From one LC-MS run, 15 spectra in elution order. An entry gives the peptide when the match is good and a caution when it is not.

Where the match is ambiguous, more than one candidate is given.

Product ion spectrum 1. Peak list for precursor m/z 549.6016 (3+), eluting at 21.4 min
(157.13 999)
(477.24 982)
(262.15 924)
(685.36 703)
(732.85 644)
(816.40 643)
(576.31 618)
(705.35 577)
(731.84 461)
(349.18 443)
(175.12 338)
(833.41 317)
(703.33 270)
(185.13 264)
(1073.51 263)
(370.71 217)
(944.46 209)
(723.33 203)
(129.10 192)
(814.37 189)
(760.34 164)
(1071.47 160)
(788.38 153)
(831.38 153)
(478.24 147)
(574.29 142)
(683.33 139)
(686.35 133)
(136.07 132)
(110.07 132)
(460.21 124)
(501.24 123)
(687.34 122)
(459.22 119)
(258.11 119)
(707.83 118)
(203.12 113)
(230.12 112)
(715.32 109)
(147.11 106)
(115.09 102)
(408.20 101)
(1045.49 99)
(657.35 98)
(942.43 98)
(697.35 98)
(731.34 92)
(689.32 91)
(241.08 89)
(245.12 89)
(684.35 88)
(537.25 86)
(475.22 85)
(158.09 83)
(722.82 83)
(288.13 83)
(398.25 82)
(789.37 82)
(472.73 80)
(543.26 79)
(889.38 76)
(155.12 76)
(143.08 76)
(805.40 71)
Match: ALS(-18.01)RQEM(+15.99)QEVQSSR
Probability correct: 50%
Other candidates: ALSRQE(-18.01)M(+15.99)QEVQSSR - 35%; anything else - 15%
Too few site-determining ions to place the modification firmly.
Identified fragments, taking the likeliest candidate: a2 = 157.13 | y4 = 477.24 | y2 = 262.15 | y5 = 576.31 | y6 = 705.35 | y12++ = 731.84 | y3 = 349.18 | y1 = 175.12 | y7 = 833.41 | b2 = 185.13 | y12-NH3++ = 723.33 | y13++ = 788.38 | y4-NH3 = 460.21 | y6-H2O = 687.34 | internal-QE = 258.11 | y4-H2O++ = 230.12 | y9-CH4SO = 1045.49 | y2-NH3 = 245.12 | y1-NH3 = 158.09

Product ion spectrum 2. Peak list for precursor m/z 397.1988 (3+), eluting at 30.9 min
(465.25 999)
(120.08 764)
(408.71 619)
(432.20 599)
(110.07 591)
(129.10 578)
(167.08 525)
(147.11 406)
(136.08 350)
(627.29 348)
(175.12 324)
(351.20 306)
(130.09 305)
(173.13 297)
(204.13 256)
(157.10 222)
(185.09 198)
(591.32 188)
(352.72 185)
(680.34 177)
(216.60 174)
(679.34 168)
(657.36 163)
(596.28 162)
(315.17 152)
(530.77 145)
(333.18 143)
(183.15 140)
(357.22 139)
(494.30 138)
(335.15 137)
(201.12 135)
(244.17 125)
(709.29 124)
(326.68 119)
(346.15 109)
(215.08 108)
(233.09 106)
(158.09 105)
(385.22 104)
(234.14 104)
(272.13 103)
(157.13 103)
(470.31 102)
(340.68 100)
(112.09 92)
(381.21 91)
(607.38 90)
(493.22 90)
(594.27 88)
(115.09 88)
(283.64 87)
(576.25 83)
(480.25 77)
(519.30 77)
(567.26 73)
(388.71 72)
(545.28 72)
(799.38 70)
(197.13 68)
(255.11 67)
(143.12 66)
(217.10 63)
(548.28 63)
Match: EMIDRIPCGR
Probability correct: 99%
Other candidates: none
Molecular formula: C48H84N16O15S2
Bond coverage: 8 of 9
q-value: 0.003
Identified fragments: y8++ = 465.25 | y7++ = 408.71 | y4 = 432.20 | b5-H2O = 627.29 | y1 = 175.12 | y6++ = 351.20 | y4++ = 216.60 | y9++ = 530.77 | y3 = 335.15 | a2 = 233.09 | y1-NH3 = 158.09 | internal-IDR = 385.22 | immonium R-NH3 = 112.09 | y5 = 545.28 | y7-NH3 = 799.38

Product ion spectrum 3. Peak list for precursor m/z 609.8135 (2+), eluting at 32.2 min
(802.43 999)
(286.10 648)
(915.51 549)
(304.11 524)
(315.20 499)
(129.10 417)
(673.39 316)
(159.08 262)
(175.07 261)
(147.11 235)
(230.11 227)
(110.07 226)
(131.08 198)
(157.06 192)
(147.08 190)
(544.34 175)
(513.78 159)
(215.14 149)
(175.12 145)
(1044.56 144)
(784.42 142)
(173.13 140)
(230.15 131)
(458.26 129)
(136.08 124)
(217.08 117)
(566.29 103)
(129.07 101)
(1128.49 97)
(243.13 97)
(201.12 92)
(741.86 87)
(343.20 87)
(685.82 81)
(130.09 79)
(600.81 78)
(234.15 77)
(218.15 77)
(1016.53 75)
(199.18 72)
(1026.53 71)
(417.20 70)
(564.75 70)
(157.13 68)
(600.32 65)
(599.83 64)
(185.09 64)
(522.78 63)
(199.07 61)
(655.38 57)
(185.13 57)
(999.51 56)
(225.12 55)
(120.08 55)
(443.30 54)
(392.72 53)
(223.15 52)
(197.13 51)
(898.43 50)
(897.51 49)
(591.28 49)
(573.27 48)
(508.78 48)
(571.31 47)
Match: SSEIEETKPAK
Probability correct: 99%
Other candidates: none
Molecular formula: C51H87N13O21
Bond coverage: 10 of 10
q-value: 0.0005
Identified fragments: y7 = 802.43 | b3-H2O = 286.10 | y8 = 915.51 | b3 = 304.11 | y3 = 315.20 | y1-H2O = 129.10 | y6 = 673.39 | b2 = 175.07 | y1 = 147.11 | b2-H2O = 157.06 | a2 = 147.08 | y5 = 544.34 | y9-H2O++ = 513.78 | internal-EI-CO = 215.14 | y9 = 1044.56 | y7-H2O = 784.42 | internal-TK = 230.15 | y8++ = 458.26 | internal-SE = 217.08 | y10++ = 566.29 | internal-EI = 243.13 | y2-NH3 = 201.12 | y1-NH3 = 130.09 | p-H2O++ = 600.81 | y2 = 218.15 | b4 = 417.20 | y9++ = 522.78 | internal-SE-H2O = 199.07 | y6-H2O = 655.38 | internal-EI-H2O = 225.12 | y4 = 443.30 | y7-H2O++ = 392.72 | y8-H2O = 897.51

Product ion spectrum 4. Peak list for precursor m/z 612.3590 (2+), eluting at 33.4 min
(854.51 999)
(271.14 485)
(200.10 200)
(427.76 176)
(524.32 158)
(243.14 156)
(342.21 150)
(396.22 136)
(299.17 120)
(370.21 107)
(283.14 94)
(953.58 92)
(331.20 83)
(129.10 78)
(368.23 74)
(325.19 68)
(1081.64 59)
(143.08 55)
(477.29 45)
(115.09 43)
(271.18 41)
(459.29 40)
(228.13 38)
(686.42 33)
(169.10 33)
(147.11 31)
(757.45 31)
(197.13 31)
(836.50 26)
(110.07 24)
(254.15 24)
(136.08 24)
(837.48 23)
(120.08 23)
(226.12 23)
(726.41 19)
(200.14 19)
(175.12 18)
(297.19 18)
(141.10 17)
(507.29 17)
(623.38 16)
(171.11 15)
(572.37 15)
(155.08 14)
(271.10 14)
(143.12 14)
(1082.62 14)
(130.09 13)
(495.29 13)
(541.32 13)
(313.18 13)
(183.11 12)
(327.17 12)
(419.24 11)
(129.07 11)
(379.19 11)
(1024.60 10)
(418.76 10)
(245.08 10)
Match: AAGAVPANLKPSK
Probability correct: 99%
Other candidates: none
Molecular formula: C54H94N16O16
Bond coverage: 10 of 12
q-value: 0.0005
Identified fragments: y8 = 854.51 | b4 = 271.14 | b3 = 200.10 | y8++ = 427.76 | internal-PANLK = 524.32 | a4 = 243.14 | a5 = 342.21 | internal-PANL = 396.22 | internal-ANL = 299.17 | b5 = 370.21 | internal-PAN = 283.14 | y9 = 953.58 | y3 = 331.20 | y1-H2O = 129.10 | internal-GAVP = 325.19 | y11 = 1081.64 | b2 = 143.08 | y9++ = 477.29 | a2 = 115.09 | y4 = 459.29 | internal-NL = 228.13 | y6 = 686.42 | internal-PA = 169.10 | y1 = 147.11 | y7 = 757.45 | internal-VP = 197.13 | y8-H2O = 836.50 | y8-NH3 = 837.48 | internal-NL-CO = 200.14 | internal-PA-CO = 141.10 | internal-AV = 171.11 | y5 = 572.37 | internal-AV-CO = 143.12 | y1-NH3 = 130.09 | y11++ = 541.32 | y3-H2O = 313.18 | y8-NH3++ = 419.24 | internal-AG = 129.07 | y8-H2O++ = 418.76

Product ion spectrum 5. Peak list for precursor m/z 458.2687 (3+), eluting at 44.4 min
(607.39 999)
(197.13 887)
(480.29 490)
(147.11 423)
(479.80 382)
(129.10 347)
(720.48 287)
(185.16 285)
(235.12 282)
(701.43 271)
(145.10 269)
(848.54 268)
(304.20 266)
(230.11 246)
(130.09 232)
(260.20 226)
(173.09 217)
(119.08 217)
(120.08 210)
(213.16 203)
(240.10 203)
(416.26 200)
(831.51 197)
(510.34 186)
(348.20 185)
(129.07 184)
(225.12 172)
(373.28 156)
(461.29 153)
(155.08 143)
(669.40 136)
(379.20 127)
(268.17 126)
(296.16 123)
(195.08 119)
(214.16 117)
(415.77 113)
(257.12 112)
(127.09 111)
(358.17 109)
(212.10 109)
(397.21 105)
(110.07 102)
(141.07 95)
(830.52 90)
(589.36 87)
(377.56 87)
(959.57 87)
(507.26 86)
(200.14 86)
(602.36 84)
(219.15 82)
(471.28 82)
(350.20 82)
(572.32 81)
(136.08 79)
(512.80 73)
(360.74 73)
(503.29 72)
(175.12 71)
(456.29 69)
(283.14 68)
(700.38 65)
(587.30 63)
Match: no confident match

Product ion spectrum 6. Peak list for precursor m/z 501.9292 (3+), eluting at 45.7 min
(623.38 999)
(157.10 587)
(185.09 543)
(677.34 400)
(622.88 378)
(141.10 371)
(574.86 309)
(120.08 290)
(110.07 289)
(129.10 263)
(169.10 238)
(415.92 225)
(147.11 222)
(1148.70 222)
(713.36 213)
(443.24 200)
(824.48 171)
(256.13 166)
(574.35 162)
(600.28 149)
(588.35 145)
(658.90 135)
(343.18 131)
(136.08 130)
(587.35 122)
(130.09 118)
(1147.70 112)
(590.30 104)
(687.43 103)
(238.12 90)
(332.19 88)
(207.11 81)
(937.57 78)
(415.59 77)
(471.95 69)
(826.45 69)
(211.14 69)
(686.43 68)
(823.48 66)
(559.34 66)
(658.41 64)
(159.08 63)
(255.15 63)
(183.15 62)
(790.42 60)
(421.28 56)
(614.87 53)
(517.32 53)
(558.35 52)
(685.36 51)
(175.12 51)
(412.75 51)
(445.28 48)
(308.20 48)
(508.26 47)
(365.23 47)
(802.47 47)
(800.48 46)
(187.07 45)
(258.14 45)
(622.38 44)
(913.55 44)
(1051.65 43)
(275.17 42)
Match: DAERQLLSFGNPR isolated at M+1
Probability correct: 99%
Other candidates: none
Molecular formula: C64H103N21O21
Bond coverage: 7 of 12
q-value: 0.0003
Identified fragments: y6 = 677.34 | immonium F = 120.08 | b6 = 713.36 | y4 = 443.24 | b5 = 600.28 | y5 = 590.30 | b7 = 826.45 | a2 = 159.08 | y2-NH3 = 255.15 | y7 = 790.42 | y12-H2O++ = 685.36 | y1 = 175.12 | b2 = 187.07

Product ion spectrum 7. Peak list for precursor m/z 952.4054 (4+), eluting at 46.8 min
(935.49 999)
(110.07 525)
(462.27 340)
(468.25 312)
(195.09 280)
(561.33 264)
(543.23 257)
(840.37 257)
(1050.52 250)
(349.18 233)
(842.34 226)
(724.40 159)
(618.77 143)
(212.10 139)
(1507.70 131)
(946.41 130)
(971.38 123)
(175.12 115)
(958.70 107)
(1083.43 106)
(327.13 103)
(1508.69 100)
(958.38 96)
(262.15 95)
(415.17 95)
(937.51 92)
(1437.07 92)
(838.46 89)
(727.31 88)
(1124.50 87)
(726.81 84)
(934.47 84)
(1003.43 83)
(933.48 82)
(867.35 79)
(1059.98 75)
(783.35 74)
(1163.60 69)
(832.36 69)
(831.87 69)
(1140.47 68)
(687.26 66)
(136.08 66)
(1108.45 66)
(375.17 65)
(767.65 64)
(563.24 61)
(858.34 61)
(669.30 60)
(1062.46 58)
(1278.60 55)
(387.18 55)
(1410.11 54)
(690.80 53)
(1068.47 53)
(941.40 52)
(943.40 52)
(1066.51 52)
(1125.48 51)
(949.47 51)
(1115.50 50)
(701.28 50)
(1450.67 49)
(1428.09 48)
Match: FHC(+57.02)QC(+57.02)PPGRVGPTC(+57.02)ADEKSPC(+57.02)QPNPC(+57.02)HGAAPC(+57.02)R isolated at M+1
Probability correct: 30%
Other candidates: anything else - 70%
Identified fragments: immonium H = 110.07 | y11++ = 618.77 | y1 = 175.12 | y3-NH3 = 415.17 | b9 = 1140.47 | b30+++ = 1125.48

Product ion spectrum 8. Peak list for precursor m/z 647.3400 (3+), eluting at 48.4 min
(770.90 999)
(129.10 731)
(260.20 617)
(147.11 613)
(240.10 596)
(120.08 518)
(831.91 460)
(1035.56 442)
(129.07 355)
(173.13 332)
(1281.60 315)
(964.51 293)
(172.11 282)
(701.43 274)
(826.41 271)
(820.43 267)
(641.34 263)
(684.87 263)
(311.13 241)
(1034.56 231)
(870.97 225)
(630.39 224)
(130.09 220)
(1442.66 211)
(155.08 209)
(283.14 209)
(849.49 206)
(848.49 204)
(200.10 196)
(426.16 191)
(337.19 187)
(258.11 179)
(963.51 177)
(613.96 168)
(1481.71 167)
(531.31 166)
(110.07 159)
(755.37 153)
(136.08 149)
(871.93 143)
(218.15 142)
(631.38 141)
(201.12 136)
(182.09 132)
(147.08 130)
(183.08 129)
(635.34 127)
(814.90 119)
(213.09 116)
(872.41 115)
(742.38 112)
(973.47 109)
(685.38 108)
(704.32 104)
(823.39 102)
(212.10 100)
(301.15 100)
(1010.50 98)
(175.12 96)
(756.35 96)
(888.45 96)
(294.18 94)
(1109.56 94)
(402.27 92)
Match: QATVGDVNT(+27.99)DRPGLLDLK
Probability correct: 35%
Other candidates: anything else - 65%
Identified fragments: y14++ = 770.90 | y1-H2O = 129.10 | y2 = 260.20 | y1 = 147.11 | b16-H2O++ = 831.91 | a2 = 172.11 | y15++ = 820.43 | p-H2O+++ = 641.34 | y12++ = 684.87 | y16++ = 870.97 | y1-NH3 = 130.09 | b3-H2O = 283.14 | b2 = 200.10 | b2-H2O = 182.09 | b2-NH3 = 183.08 | y11++ = 635.34 | y13++ = 742.38 | b3 = 301.15 | b17-H2O++ = 888.45

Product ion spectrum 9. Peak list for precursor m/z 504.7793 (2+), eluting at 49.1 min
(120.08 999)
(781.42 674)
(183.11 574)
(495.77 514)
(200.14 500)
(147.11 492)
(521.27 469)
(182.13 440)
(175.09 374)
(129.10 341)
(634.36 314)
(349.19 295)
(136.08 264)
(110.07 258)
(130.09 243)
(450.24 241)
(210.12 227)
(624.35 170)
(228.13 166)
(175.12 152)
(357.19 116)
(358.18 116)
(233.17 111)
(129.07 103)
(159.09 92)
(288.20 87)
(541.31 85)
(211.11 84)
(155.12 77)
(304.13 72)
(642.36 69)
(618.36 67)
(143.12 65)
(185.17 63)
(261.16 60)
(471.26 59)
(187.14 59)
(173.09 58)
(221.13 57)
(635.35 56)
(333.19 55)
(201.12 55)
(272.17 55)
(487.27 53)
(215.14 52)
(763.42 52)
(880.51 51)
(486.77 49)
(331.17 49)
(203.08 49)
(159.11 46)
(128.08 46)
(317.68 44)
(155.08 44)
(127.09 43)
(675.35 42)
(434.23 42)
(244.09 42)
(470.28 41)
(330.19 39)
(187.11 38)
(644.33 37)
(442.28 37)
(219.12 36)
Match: QVFLATW(+15.99)K
Probability correct: 75%
Other candidates: anything else - 25%
Identified fragments: immonium F = 120.08 | y6 = 781.42 | p-H2O++ = 495.77 | a2 = 200.14 | y1 = 147.11 | y4 = 521.27 | y1-H2O = 129.10 | y5 = 634.36 | y2 = 349.19 | y1-NH3 = 130.09 | y3 = 450.24 | b2-H2O = 210.12 | b2 = 228.13 | b3-H2O = 357.19 | b3-NH3 = 358.18 | internal-FL-CO = 233.17 | immonium W = 159.09 | b5-H2O = 541.31 | b2-NH3 = 211.11 | internal-TW(+15.99) = 304.13 | b6-H2O = 642.36 | internal-FL = 261.16 | b4-NH3 = 471.26 | internal-AT = 173.09 | y6-H2O = 763.42 | y7 = 880.51 | y2-H2O = 331.17 | y5++ = 317.68 | internal-AT-H2O = 155.08 | b4-H2O = 470.28

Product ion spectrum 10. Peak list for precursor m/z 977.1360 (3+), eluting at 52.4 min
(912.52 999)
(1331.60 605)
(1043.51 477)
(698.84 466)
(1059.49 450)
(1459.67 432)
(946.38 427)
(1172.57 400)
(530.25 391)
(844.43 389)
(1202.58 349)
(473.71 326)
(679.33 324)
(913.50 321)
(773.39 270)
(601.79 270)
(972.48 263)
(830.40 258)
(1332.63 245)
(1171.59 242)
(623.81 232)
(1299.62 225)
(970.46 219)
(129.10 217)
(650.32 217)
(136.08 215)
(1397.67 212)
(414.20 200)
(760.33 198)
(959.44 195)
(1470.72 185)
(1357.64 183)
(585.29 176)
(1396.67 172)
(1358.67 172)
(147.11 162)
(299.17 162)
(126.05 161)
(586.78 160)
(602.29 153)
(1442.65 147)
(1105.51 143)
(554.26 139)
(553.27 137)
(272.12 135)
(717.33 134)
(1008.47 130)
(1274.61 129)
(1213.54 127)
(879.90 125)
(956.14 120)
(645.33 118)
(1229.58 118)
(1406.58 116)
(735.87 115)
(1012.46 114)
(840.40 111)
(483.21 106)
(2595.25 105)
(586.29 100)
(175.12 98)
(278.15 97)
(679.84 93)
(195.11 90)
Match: HHQEEVGELLGQIQGCGAAQAQAQAEAR
Probability correct: 99%
Other candidates: none
Molecular formula: C120H193N41O43S
Bond coverage: 17 of 27
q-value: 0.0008
Identified fragments: y14 = 1331.60 | y10 = 1043.51 | b9 = 1059.49 | y15 = 1459.67 | b8 = 946.38 | b10 = 1172.57 | b9++ = 530.25 | y8 = 844.43 | b8++ = 473.71 | b12++ = 679.33 | y7 = 773.39 | y9 = 972.48 | y12 = 1171.59 | b19-H2O++ = 970.46 | y8-NH3++ = 414.20 | b6 = 760.33 | b13 = 1470.72 | b12 = 1357.64 | y27++ = 1396.67 | b10++ = 586.78 | y15-NH3 = 1442.65 | internal-AEA = 272.12 | y13 = 1274.61 | b16++ = 879.90 | y6 = 645.33 | b11 = 1229.58 | b13++ = 735.87 | y12++ = 586.29 | y1 = 175.12

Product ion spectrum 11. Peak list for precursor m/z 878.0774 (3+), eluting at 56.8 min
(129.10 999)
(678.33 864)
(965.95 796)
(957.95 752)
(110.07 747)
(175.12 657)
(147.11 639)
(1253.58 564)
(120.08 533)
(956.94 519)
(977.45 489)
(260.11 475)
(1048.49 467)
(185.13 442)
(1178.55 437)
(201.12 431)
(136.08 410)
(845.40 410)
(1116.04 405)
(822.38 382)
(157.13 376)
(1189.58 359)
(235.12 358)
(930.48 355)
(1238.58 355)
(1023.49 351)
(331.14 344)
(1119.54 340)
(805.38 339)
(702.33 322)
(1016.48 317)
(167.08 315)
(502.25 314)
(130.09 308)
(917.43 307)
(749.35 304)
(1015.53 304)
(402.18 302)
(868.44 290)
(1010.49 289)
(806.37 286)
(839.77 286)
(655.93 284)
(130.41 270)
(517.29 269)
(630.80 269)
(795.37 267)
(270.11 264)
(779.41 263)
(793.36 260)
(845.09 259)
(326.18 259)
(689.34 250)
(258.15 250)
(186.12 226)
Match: AGMAAIADPHSQLDPNSM(+15.99)YQELQK isolated at M+1
Probability correct: 85%
Other candidates: anything else - 15%
Molecular formula: C111H175N31O39S2
Bond coverage: 9 of 23
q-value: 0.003
Identified fragments: y1-H2O = 129.10 | y16++ = 965.95 | immonium H = 110.07 | y1 = 147.11 | y10 = 1253.58 | y16-H2O++ = 956.94 | b3 = 260.11 | immonium Y = 136.08 | y10-CH4SO = 1189.58 | b4 = 331.14 | y13++ = 805.38 | y1-NH3 = 130.09 | y15++ = 917.43 | b5 = 402.18 | b16++ = 795.37 | y2-NH3 = 258.15

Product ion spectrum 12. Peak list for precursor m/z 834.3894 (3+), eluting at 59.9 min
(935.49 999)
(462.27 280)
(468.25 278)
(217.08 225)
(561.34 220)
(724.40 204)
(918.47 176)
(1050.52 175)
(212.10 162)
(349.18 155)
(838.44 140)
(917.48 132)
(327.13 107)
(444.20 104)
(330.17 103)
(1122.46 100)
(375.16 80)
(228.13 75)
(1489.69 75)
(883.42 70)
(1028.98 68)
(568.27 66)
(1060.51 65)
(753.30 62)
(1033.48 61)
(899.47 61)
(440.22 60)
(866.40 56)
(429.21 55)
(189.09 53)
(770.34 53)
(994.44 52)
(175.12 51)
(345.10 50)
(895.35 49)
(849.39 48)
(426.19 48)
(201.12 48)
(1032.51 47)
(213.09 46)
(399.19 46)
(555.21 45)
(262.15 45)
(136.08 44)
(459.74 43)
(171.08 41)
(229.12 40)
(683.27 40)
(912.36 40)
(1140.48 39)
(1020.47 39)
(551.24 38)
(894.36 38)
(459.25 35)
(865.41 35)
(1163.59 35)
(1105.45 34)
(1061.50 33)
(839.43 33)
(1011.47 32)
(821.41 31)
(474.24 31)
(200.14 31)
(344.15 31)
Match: TDLNPDNLQ(-17.03)GGDDLDPNYVLSSR
Probability correct: 35%
Other candidates: anything else - 65%
Identified fragments: y8 = 935.49 | y4 = 462.27 | y8++ = 468.25 | b2 = 217.08 | y5 = 561.34 | y6 = 724.40 | y8-NH3 = 918.47 | y9 = 1050.52 | internal-NP = 212.10 | y3 = 349.18 | y7 = 838.44 | y8-H2O = 917.48 | internal-NPD = 327.13 | b4 = 444.20 | b3 = 330.17 | internal-PNY = 375.16 | internal-LN = 228.13 | y14-H2O = 1489.69 | b8 = 883.42 | b7-NH3 = 753.30 | y9-NH3 = 1033.48 | internal-DLNP = 440.22 | a2 = 189.09 | b7 = 770.34 | b9 = 994.44 | y1 = 175.12 | internal-GGDD = 345.10 | b4-H2O = 426.19 | internal-LS = 201.12 | y9-H2O = 1032.51 | internal-PD = 213.09 | y2 = 262.15 | immonium Y = 136.08 | y8-NH3++ = 459.74 | internal-DL = 229.12 | y19-H2O++ = 1020.47 | internal-PDNLQ(-17.03) = 551.24 | y8-H2O++ = 459.25 | b8-H2O = 865.41 | y7-NH3 = 821.41 | internal-PNYV = 474.24 | internal-LN-CO = 200.14

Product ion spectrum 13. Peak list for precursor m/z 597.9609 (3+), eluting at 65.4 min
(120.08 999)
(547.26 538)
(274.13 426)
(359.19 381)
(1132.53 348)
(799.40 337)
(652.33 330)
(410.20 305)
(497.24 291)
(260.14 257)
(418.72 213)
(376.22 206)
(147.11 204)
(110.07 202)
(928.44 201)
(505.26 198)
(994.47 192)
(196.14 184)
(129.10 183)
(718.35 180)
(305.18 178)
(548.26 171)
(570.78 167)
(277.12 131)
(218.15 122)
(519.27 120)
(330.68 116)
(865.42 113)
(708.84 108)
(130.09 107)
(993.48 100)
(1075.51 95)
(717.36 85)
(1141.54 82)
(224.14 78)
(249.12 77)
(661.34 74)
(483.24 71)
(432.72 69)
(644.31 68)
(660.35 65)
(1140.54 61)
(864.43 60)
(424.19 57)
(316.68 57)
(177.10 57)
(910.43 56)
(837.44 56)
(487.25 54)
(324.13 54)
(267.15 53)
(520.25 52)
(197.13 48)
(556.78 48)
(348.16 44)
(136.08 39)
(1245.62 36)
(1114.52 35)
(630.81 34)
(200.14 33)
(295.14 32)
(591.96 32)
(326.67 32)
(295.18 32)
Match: QLAD(-18.01)HLGFEFFEASAK
Probability correct: 80%
Other candidates: anything else - 20%
Identified fragments: immonium F = 120.08 | b5 = 547.26 | b5++ = 274.13 | b7++ = 359.19 | y10 = 1132.53 | y7 = 799.40 | y6 = 652.33 | b4 = 410.20 | b9++ = 497.24 | y4 = 376.22 | y1 = 147.11 | immonium H = 110.07 | y8 = 928.44 | y5 = 505.26 | y1-H2O = 129.10 | y3 = 305.18 | b10++ = 570.78 | internal-FE = 277.12 | y2 = 218.15 | a5 = 519.27 | b6++ = 330.68 | b12++ = 708.84 | y1-NH3 = 130.09 | b9 = 993.48 | y9 = 1075.51 | b7 = 717.36 | b10 isotope = 1141.54 | b2-H2O = 224.14 | internal-FE-CO = 249.12 | b8++ = 432.72 | b11++ = 644.31 | b6 = 660.35 | b10 = 1140.54 | b8 = 864.43 | internal-FEF = 424.19 | y8-H2O = 910.43 | y5-H2O = 487.25 | internal-FF-CO = 267.15 | internal-FEA = 348.16 | y11 = 1245.62 | y10-H2O = 1114.52 | y2-H2O = 200.14 | internal-FF = 295.14 | p-H2O+++ = 591.96 | y6++ = 326.67 | b3-H2O = 295.18

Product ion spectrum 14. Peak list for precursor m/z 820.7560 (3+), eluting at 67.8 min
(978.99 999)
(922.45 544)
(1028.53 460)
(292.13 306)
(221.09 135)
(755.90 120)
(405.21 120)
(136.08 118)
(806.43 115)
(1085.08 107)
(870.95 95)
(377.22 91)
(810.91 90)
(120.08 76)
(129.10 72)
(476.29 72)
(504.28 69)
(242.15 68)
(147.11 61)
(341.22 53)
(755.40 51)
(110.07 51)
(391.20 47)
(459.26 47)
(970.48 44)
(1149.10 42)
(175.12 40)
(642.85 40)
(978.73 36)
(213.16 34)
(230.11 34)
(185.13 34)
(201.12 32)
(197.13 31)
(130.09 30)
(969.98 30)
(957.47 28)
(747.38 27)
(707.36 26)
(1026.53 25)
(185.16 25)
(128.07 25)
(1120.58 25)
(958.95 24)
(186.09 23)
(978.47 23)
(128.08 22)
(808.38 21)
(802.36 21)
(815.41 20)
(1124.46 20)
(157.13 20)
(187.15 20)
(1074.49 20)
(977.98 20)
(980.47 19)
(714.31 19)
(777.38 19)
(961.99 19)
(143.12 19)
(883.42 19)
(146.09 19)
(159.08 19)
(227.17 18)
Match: YGALVICETPEQIANLEEVGRR
Probability correct: 99%
Other candidates: none
Molecular formula: C106H174N30O35S
Bond coverage: 11 of 21
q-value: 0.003
Identified fragments: y17++ = 978.99 | y16++ = 922.45 | y18++ = 1028.53 | b3 = 292.13 | b2 = 221.09 | y13++ = 755.90 | b4 = 405.21 | immonium Y = 136.08 | y14++ = 806.43 | y19++ = 1085.08 | y15++ = 870.95 | a4 = 377.22 | a5 = 476.29 | b5 = 504.28 | internal-QI = 242.15 | internal-GALV = 341.22 | y17-NH3++ = 970.48 | y21++ = 1149.10 | y1 = 175.12 | y11++ = 642.85 | internal-LV = 213.16 | internal-AL = 185.13 | y17-H2O++ = 969.98 | y9-NH3 = 1026.53 | internal-LV-CO = 185.16 | y20++ = 1120.58 | internal-AN = 186.09 | internal-AL-CO = 157.13

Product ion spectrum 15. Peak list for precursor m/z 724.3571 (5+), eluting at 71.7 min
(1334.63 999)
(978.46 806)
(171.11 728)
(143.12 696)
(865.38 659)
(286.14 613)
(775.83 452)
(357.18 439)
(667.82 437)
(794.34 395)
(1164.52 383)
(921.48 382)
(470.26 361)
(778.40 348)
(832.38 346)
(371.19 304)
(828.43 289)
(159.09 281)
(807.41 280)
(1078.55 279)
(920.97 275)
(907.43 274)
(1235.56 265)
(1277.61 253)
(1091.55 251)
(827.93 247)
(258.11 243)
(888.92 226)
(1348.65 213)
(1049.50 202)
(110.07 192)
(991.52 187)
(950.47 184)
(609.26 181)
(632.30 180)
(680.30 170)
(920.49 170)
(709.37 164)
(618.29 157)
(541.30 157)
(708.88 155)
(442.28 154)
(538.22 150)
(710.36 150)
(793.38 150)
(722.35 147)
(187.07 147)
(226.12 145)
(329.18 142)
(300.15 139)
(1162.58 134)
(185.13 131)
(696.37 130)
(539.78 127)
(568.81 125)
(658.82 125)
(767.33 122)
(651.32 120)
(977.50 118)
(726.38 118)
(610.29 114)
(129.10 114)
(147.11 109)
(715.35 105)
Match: EQHQFHRDVEDEILWVTERLPMASSLEHGK isolated at M+1
Probability correct: 90%
Other candidates: none
Molecular formula: C158H242N46O50S
Bond coverage: 7 of 29
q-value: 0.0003
Identified fragments: b12++ = 775.83 | y16++ isotope = 921.48 | y14++ = 778.40 | b13++ = 832.38 | y15++ isotope = 828.43 | immonium W = 159.09 | y16++ = 920.97 | y15++ = 827.93 | b2 = 258.11 | b14++ = 888.92 | immonium H = 110.07 | y1-H2O = 129.10 | y1 = 147.11

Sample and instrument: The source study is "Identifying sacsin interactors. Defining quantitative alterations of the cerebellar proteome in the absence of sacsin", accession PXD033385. Species listed for the study: Homo sapiens and Mus musculus. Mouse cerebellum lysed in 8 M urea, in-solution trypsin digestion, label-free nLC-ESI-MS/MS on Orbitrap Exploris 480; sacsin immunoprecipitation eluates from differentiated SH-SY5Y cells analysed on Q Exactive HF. The sample: strain: C57BL/6; material: cerebellum; genotype: wild type; extract: whole tissue lysate (8 M urea); method: Orbitrap Exploris 480. The protease used was trypsin. How were the ions fragmented? By HCD.